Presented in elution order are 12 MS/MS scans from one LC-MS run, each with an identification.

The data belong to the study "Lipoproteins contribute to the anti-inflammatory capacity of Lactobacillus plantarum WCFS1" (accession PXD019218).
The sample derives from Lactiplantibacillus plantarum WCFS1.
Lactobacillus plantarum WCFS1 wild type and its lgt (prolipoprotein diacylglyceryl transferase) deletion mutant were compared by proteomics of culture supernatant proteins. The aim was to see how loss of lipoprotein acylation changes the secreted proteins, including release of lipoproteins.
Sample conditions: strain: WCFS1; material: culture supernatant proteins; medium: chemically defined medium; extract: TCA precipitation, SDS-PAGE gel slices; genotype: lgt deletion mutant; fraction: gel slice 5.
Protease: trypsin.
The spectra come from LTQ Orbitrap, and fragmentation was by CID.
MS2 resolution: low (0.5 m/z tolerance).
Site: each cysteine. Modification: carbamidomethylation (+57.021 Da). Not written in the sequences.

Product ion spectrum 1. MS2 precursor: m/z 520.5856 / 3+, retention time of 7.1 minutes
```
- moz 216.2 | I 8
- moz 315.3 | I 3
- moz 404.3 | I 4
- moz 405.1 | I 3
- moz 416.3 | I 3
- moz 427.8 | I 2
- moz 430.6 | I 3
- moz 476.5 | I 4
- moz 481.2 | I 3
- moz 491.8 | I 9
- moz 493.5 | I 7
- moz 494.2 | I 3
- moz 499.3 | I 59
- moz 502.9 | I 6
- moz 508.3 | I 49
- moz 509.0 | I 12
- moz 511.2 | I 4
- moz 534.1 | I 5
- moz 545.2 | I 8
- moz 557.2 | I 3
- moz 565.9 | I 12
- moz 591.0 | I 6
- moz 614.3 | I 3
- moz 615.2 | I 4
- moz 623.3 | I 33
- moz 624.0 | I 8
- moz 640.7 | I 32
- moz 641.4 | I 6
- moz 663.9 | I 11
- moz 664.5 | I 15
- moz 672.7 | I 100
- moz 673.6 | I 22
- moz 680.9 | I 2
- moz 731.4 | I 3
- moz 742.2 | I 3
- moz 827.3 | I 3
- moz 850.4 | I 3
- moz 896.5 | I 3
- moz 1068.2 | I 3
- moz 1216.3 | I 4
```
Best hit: SKVDDTSYNKQM(ox)K (very high)
Backbone bonds with an ion: 7 of 12
Matched peaks:
- 216.2: b2
- 315.3: b3
- 404.3: y3-18
- 491.8: y12^3
- 499.3: y8-18^2
- 508.3: y8^2
- 545.2: b5
- 565.9: y9^2
- 614.3: y10-18^2
- 623.3: y10^2
- 663.9: y11-18^2
- 664.5: y5
- 672.7: y11^2
- 827.3: y6

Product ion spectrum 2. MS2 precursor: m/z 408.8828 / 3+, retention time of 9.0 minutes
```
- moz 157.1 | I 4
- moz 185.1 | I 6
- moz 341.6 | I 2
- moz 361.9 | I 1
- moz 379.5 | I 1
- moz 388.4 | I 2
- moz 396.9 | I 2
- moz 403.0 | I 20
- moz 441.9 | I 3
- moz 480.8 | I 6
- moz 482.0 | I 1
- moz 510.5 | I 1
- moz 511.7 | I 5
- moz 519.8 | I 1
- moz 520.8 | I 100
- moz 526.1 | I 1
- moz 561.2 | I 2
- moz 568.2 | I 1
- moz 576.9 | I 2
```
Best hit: AISASGTKGNYR (high)
Backbone bonds with an ion: 2 of 11
Matched peaks:
- 185.1: b2
- 403.0: parent-18^3
- 441.9: y8^2
- 511.7: y10-18^2
- 520.8: y10^2

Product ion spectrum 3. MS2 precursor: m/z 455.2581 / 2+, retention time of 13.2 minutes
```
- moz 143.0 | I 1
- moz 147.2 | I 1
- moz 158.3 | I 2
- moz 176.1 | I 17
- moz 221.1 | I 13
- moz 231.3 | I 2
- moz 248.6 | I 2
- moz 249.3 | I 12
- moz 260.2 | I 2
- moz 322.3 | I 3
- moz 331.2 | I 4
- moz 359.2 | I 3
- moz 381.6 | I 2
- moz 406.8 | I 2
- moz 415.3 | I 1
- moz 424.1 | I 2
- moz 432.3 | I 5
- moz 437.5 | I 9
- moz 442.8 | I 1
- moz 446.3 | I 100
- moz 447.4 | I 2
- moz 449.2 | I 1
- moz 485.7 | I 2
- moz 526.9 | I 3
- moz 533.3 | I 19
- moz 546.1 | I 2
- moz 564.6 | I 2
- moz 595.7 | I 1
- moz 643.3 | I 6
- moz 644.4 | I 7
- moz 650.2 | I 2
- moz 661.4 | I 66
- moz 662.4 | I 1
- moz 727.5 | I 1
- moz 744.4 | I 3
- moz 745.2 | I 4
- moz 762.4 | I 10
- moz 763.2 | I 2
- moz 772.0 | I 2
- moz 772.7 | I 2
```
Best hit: FTQTTAIK (very high)
Backbone bonds with an ion: 5 of 7
Matched peaks:
- 221.1: a2
- 249.3: b2
- 322.3: y6-18^2
- 331.2: y3
- 359.2: b3-18
- 381.6: y7^2
- 432.3: y4
- 446.3: parent-18^2
- 533.3: y5
- 643.3: y6-18
- 644.4: y6-17
- 661.4: y6
- 662.4: y6 M+1
- 744.4: y7-18
- 762.4: y7

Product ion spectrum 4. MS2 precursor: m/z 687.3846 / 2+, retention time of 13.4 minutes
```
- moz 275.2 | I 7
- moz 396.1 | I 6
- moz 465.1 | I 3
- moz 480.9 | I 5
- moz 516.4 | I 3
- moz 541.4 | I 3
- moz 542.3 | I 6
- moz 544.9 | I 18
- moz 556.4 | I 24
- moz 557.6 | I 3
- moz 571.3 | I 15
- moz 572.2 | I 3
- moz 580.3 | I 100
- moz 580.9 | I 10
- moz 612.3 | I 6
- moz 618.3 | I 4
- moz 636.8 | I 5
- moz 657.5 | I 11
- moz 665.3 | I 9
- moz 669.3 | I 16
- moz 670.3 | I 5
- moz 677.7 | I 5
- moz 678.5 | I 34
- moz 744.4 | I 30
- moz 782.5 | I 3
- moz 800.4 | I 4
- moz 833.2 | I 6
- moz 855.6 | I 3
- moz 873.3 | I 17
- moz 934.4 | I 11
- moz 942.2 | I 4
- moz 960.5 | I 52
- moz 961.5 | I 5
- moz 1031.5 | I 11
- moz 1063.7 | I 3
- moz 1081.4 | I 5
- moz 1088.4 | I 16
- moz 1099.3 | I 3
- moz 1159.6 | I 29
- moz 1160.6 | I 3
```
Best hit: TLAGASESTPAIKK (very high)
Backbone bonds with an ion: 10 of 13
Matched peaks:
- 275.2: y2
- 396.1: b5-18
- 480.9: y9^2
- 516.4: y10^2
- 544.9: y11^2
- 556.4: y5
- 571.3: y12-18^2
- 580.3: y12^2
- 612.3: b7-18
- 636.8: y13^2
- 657.5: y6
- 678.5: parent-18^2
- 744.4: y7
- 800.4: b9-18
- 855.6: y8-18
- 873.3: y8
- 960.5: y9
- 961.5: y9 M+1
- 1031.5: y10
- 1081.4: b12-18
- 1088.4: y11
- 1099.3: b12
- 1159.6: y12
- 1160.6: y12 M+1

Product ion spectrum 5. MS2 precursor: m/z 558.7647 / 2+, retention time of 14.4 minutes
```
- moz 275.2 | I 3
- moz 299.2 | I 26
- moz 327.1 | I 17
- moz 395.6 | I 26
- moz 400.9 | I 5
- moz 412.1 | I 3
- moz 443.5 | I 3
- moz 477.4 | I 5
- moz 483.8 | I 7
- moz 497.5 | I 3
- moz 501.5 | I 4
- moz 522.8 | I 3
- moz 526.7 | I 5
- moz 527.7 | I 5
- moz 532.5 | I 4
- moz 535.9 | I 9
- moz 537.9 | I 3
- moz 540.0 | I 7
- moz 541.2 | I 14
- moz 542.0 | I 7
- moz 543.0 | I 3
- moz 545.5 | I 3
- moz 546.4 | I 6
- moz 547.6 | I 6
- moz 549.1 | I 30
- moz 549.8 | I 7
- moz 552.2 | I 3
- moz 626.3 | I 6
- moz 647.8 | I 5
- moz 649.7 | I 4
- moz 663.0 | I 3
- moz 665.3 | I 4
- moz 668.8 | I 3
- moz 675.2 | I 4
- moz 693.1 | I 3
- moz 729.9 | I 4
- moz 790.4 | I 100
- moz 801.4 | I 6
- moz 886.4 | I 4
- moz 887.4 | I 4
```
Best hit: YYPDSGSVTK (high)
Backbone bonds with an ion: 2 of 9
Matched peaks:
- 299.2: a2
- 327.1: b2
- 395.6: y8^2
- 626.3: b5
- 665.3: b6-18
- 790.4: y8

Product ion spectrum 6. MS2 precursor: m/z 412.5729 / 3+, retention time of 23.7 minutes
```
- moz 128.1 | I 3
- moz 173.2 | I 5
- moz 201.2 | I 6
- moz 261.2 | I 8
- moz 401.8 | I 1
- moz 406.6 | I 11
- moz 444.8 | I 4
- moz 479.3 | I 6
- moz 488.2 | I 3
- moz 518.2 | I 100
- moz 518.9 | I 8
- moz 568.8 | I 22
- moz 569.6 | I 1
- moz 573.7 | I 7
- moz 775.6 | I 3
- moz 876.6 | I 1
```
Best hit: VTFAITVKDNK (high)
Backbone bonds with an ion: 4 of 10
Matched peaks:
- 173.2: a2
- 201.2: b2
- 261.2: y2
- 406.6: parent-18^3
- 444.8: y8^2
- 479.3: b9-18^2
- 488.2: b9^2
- 518.2: y9^2
- 568.8: y10^2

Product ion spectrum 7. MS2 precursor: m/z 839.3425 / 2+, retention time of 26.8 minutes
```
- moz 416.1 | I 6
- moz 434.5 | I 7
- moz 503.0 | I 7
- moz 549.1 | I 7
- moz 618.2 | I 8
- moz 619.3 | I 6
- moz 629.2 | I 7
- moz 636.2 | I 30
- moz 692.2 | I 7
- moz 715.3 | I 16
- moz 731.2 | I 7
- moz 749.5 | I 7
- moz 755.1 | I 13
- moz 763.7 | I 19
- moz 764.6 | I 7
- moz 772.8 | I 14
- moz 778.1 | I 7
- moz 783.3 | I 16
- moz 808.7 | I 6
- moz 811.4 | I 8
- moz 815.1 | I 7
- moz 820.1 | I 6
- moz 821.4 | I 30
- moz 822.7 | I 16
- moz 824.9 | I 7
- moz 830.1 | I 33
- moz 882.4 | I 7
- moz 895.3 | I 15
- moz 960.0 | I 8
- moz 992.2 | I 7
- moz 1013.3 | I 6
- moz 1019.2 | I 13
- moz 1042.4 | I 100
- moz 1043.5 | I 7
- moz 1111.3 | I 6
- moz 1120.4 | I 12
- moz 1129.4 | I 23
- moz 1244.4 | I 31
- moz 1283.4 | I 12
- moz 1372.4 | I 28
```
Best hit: GSSYYTHVFSDQGDD (very high)
Backbone bonds with an ion: 10 of 14
Matched peaks:
- 416.1: y4-18
- 549.1: y5
- 618.2: y6-18
- 636.2: y6
- 763.7: b14-18^2
- 772.8: b14^2
- 778.1: b7-18
- 783.3: y7
- 830.1: parent-18^2
- 882.4: y8
- 895.3: b8
- 1019.2: y9
- 1042.4: b9
- 1043.5: b9 M+1
- 1111.3: b10-18
- 1120.4: y10
- 1129.4: b10
- 1244.4: b11
- 1283.4: y11
- 1372.4: b12

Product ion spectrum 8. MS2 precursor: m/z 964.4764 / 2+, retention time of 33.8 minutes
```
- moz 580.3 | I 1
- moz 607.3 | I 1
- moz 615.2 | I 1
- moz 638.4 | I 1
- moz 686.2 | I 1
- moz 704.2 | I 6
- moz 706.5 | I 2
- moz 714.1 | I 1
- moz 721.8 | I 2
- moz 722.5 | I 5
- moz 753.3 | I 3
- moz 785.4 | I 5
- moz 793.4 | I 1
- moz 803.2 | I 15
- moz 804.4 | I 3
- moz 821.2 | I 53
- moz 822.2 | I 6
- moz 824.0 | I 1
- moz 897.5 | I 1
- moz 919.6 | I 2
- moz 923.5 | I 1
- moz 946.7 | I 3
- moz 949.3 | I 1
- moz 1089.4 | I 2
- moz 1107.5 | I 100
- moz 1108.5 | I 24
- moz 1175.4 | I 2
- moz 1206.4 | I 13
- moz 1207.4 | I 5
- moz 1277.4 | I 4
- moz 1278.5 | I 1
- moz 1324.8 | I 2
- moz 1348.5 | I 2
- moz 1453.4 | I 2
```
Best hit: DFTTDAAVPSAVDYNLTK (high)
Backbone bonds with an ion: 4 of 17
Matched peaks:
- 704.2: b7-18
- 753.3: y6
- 803.2: b8-18
- 804.4: b8-18 M+1
- 821.2: b8
- 822.2: b8 M+1
- 1107.5: y10
- 1108.5: y10 M+1
- 1175.4: b12
- 1206.4: y11
- 1207.4: y11 M+1
- 1277.4: y12
- 1278.5: y12 M+1

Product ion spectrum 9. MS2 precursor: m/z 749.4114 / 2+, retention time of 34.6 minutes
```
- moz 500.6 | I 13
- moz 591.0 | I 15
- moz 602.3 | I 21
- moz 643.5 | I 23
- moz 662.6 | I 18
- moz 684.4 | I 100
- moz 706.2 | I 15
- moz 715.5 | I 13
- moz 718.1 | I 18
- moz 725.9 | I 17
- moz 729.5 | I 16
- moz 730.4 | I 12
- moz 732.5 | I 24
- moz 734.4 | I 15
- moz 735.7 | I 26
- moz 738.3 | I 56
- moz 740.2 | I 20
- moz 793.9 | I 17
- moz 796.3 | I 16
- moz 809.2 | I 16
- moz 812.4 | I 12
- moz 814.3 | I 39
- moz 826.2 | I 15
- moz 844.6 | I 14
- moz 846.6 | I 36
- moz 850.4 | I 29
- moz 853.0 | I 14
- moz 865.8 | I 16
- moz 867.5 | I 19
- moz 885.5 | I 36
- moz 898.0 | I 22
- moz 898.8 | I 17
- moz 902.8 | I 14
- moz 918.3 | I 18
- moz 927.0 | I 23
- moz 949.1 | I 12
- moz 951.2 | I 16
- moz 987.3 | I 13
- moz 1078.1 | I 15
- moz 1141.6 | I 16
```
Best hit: VIGSGWDVPLNNVK (high)
Backbone bonds with an ion: 4 of 13
Matched peaks:
- 643.5: y12^2
- 684.4: y6
- 715.5: b7
- 796.3: b8-18
- 814.3: b8
- 1141.6: y10

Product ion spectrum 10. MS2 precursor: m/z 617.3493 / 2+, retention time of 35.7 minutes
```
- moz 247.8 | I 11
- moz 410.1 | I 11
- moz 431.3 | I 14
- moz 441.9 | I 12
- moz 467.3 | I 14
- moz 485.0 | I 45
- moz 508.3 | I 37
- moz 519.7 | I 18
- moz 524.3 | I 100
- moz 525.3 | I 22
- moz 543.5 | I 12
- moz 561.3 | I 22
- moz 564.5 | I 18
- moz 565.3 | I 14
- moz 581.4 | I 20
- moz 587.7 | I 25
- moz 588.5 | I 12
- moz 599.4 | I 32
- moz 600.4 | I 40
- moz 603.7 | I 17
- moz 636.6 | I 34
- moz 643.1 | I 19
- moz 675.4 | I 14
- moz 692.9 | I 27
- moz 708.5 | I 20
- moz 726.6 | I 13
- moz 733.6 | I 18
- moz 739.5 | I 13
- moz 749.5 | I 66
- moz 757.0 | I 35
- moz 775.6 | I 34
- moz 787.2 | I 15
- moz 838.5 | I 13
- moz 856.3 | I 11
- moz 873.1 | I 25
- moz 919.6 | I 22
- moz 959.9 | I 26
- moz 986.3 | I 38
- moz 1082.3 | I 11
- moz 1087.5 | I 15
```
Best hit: ADQGIGAIFITK (very high)
Backbone bonds with an ion: 5 of 11
Matched peaks:
- 467.3: b5-18
- 485.0: b5
- 508.3: y4
- 524.3: y10^2 or b6-18
- 675.4: y6-17
- 726.6: b8
- 749.5: y7
- 856.3: b9-17
- 919.6: y9
- 986.3: b10
- 1087.5: b11

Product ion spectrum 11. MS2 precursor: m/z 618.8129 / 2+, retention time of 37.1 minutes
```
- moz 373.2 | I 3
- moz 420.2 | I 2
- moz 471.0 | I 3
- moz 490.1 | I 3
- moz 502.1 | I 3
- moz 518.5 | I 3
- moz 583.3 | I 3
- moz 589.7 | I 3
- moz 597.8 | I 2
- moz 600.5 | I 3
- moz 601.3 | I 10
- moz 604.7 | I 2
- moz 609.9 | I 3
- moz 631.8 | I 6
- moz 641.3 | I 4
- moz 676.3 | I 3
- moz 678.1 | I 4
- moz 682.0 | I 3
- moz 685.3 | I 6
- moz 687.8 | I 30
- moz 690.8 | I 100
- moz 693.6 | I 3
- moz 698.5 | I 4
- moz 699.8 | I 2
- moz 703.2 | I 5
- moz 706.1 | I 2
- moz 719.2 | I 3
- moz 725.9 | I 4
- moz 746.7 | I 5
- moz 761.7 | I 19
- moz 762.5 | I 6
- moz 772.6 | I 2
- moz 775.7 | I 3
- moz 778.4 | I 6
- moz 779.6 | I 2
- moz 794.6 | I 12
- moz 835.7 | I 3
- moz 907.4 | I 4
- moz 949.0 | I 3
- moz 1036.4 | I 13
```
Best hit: SIEEFEDVLR (very high)
Backbone bonds with an ion: 4 of 9
Matched peaks:
- 502.1: y4
- 778.4: y6
- 907.4: y7
- 1036.4: y8

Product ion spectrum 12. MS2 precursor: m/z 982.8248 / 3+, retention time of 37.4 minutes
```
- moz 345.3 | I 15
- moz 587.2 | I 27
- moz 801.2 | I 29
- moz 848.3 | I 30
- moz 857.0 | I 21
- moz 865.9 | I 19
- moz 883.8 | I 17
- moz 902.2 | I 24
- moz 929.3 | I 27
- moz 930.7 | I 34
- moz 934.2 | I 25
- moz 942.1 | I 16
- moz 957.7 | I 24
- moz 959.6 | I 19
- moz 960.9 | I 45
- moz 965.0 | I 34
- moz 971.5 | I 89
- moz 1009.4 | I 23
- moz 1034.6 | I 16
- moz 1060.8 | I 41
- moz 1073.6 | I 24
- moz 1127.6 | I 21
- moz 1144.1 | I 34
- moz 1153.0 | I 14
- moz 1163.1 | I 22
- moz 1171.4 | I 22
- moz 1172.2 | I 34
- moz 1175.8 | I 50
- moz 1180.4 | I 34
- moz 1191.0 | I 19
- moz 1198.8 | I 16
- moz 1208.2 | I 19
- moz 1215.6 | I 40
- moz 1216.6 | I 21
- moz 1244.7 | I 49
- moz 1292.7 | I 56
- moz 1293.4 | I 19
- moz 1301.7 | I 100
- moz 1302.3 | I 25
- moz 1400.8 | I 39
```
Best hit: VYVHWNTGSWSVTTIANTQDVAGNPTK (high)
Backbone bonds with an ion: 8 of 26
Matched peaks:
- 345.3: y3
- 587.2: y6
- 801.2: y8
- 902.2: b16^2
- 929.3: y9
- 1009.4: b18^2
- 1073.6: b19^2
- 1127.6: y11-17
- 1171.4: b21-18^2
- 1180.4: b21^2
- 1215.6: y12
- 1216.6: y12 M+1
- 1244.7: b23^2
- 1292.7: b24-18^2 or y24^2
- 1301.7: b24^2
- 1400.8: b26^2